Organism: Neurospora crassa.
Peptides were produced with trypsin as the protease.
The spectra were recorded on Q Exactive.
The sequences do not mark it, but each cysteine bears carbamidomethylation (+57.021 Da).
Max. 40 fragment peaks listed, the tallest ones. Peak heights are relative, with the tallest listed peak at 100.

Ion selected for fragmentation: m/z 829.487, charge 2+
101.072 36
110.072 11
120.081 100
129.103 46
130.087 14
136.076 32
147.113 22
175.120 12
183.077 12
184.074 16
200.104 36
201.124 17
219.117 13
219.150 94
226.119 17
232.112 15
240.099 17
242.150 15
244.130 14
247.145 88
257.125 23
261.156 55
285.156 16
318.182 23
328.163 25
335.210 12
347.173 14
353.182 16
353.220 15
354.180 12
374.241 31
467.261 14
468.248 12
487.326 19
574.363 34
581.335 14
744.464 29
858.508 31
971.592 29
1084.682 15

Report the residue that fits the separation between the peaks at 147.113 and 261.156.
The residue mass of asparagine (N) is 114.043, which matches the gap of 114.043.

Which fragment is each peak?
y1: 147.113
y2: 261.156
y3: 374.241
y4: 487.326
y5: 574.363
y7: 744.464
y8: 858.508
y9: 971.592
y10: 1084.682
b2: 247.145
b3: 318.182
y1-H2O: 129.103
y1-NH3: 130.087
y2-NH3: 244.130
a2: 219.150
int. AQ: 200.104
int. LS: 201.124
int. QL: 242.150
int. QQ: 257.125
int. LNG: 285.156
int. AQQ: 328.163
int. FAQ: 347.173
imm Q: 101.072
imm F: 120.081

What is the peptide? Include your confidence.
VFAQQLLNGLSLLNK - almost certain